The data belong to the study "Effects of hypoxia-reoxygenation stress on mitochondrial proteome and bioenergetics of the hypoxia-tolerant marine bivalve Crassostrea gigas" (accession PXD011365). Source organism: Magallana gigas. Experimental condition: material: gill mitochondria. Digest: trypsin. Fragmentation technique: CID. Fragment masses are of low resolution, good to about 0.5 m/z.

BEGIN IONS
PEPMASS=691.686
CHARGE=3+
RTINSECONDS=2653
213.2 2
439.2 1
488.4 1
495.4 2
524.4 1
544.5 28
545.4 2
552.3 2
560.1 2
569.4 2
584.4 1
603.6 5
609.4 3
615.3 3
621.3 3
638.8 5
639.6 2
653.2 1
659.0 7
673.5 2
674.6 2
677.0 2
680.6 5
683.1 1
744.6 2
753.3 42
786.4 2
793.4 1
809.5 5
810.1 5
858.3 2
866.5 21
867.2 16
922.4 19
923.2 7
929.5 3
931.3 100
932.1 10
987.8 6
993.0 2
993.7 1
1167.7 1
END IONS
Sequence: VLENLNNASEERTDVLEK - 99%
PTMs: none | Theoretical neutral mass: 2072.0386 Da | Cleavages seen: 7 of 17 | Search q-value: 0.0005 | Neutral mass: 2072.036 Da
Labelled peaks: b(2) at 213.2; y(8)²⁺ at 495.4; b(5)-NH3 at 552.3; b(5) at 569.4; y(16)³⁺ at 621.3; y(11)²⁺ at 638.8; y(17)³⁺ at 659.0; y(13)²⁺ at 753.3; y(14)²⁺ at 809.5; y(15)²⁺ at 866.5; y(16)-NH3²⁺ or y(16)-H2O²⁺ at 922.4; y(16)²⁺ at 931.3; y(17)²⁺ at 987.8